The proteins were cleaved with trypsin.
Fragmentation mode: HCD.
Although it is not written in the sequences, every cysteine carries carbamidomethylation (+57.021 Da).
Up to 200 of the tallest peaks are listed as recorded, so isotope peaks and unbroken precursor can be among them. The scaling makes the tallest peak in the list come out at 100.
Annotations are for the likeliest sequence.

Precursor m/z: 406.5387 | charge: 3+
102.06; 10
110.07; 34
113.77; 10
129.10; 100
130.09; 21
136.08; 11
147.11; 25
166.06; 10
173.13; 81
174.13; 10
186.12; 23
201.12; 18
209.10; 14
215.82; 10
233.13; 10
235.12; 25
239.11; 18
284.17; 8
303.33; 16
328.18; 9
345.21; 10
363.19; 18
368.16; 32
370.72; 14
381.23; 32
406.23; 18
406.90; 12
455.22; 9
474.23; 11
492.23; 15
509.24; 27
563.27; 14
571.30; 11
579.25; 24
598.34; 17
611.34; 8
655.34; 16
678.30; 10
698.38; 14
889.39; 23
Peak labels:
y1 +K	147.11
y3 +SE	363.19
y4 +E	492.23
y5 +A	563.27
y6 +D	678.30
y8 +PN	889.39
y9++ +K	509.24
b2 +SL	201.12
b6	655.34
b6++	328.18
y1-H2O	129.10
y1-NH3	130.09
y4-H2O	474.23
a2	173.13
int. KPND	455.22
immonium E	102.06
a2 isotope	174.13
Matches:
* SLKPNDAESEK - 0.99
Elemental formula: C50H84N14O21 | Error: +0.6 ppm | Bonds covered: 7 of 10 | Specificity: one end was not made by the enzyme | Residues whose order the peaks leave open: S1-L2, P4-N5, S9-E10